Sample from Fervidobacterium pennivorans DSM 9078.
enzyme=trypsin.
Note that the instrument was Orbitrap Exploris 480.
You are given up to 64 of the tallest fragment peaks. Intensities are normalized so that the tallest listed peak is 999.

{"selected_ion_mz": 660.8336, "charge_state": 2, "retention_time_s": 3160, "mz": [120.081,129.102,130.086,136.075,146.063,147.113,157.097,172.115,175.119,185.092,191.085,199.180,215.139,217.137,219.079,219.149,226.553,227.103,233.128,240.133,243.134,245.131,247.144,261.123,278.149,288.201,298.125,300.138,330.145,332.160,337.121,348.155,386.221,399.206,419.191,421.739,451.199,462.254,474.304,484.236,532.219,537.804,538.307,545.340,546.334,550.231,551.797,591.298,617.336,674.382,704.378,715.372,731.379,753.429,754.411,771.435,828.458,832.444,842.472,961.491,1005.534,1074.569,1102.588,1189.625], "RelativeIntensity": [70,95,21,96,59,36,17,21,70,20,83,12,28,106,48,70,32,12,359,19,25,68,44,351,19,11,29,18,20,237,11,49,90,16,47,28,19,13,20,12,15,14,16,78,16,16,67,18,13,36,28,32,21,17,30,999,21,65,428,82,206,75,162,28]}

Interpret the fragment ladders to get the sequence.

The precursor ion (m/z 660.8336, charge 2+) has a neutral mass of 1319.653 Da.

y-ion series, C-terminus onward, starting at 19.018 (water plus a proton):
y1 175.119: +156.101 = R
y2 288.201: +113.082 = L/I
y4 474.304: +186.103 = possibly S + V
y5 545.340: +71.036 = A
y6 674.382: +129.042 = E
y7 771.435: +97.053 = P
y8 842.472: +71.037 = A
y9 1005.534: +163.062 = Y
y10 1102.588: +97.054 = P
y11 1189.625: +87.037 = S
MH+ minus the last y ion: 131.03 = M

b series from the N-terminal end, starting value H+ (1.007):
b2 219.079: +218.072 = possibly A + M(+15.99), or M + S
b? 550.231: +331.152 = an unresolved gap

That gives MSPYAPEA<gap 186.103>LR; these steps do not settle the rest. Any L could be I.

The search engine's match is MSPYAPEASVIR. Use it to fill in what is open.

SV accounts for the 186.103 gap (calc. 186.100).
The peptide's calculated mass is 1319.654 Da.

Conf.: almost certain, 99%
Peak assignments: 136.08 -> Y immonium, 157.10 -> SP-CO internal, 175.12 -> y(1)+, 185.09 -> SP internal, 191.09 -> a(2)+, 219.08 -> b(2)+, 227.10 -> PE internal, 233.13 -> PY-CO internal, 261.12 -> PY internal, 288.20 -> y(2)+, 298.13 -> b(3)-H2O+, 330.15 -> SPY-H2O internal, 332.16 -> PYA internal, 348.16 -> SPY internal, 386.22 -> y(7)++, 419.19 -> SPYA internal, 421.74 -> y(8)++, 474.30 -> y(4)+, 484.24 -> PEASV internal, 532.22 -> b(5)-H2O+, 545.34 -> y(5)+, 550.23 -> b(5)+, 551.80 -> y(10)++, 674.38 -> y(6)+, 753.43 -> y(7)-H2O+, 754.41 -> y(7)-NH3+, 771.44 -> y(7)+, 842.47 -> y(8)+, 1005.53 -> y(9)+, 1102.59 -> y(10)+, 1189.63 -> y(11)+